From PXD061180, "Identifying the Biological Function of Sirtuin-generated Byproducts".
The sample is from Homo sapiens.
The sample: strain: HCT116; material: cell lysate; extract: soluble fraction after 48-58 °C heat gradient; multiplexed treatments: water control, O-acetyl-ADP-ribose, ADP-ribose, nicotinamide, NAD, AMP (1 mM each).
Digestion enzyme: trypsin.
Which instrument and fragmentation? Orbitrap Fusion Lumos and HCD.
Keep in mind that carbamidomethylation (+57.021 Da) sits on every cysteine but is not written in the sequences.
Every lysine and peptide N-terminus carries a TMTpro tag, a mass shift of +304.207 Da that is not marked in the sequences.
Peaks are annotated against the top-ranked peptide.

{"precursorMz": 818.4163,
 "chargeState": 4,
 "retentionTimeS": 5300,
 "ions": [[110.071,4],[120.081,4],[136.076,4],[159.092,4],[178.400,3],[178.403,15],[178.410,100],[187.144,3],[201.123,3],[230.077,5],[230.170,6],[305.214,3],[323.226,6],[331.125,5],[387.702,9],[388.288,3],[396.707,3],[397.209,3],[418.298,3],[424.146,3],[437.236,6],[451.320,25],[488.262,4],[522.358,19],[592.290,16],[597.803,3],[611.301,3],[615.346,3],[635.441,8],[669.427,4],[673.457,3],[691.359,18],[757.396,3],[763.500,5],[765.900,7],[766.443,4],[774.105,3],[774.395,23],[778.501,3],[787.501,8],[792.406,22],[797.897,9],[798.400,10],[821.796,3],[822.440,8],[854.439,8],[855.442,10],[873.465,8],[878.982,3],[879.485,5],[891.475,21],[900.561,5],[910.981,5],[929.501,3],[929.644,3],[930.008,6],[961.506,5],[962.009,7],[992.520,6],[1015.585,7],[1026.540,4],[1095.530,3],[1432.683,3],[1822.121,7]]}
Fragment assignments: 451.320 [y1 +K], 522.358 [y2 +A], 635.441 [y3 +I], 763.500 [y4 +Q], 900.561 [y5 +H], 1015.585 [y6 +D], 615.346 [y8^2 +DV], 797.897 [y11^2 +SM[Oxidation]M], 854.439 [y12^2 +L], 910.981 [y13^2 +I], 961.506 [y14^2 +T], 592.290 [b3 +DGD], 691.359 [b4 +V], 792.406 [b5 +T], 891.475 [b6 +V], 992.520 [b7 +T], 765.900 [y11-64^2], 822.440 [y12-64^2], 878.982 [y13-64^2], 929.501 [y14-64^2], 774.395 [b5-18], 873.465 [b6-18], 1432.683 [b12-18], 201.123 [int VT], 230.077 [int ND], 331.125 [int TND], 110.071 [imm H], 305.214 [whole tag], 798.400 [y11^2 iso1], 879.485 [y13-64^2 iso1], 930.008 [y14-64^2 iso1], 962.009 [y14^2 iso1]
Candidate: DGDVTVTNDGATILSM[Oxidation]MDVDHQIAK
P(correct): 0.60
Next best: DGDVTVTNDGATILSMM[Oxidation]DVDHQIAK (prob. 0.40)
Same sequence; the site is what is uncertain.
Observed mass: 3269.636 Da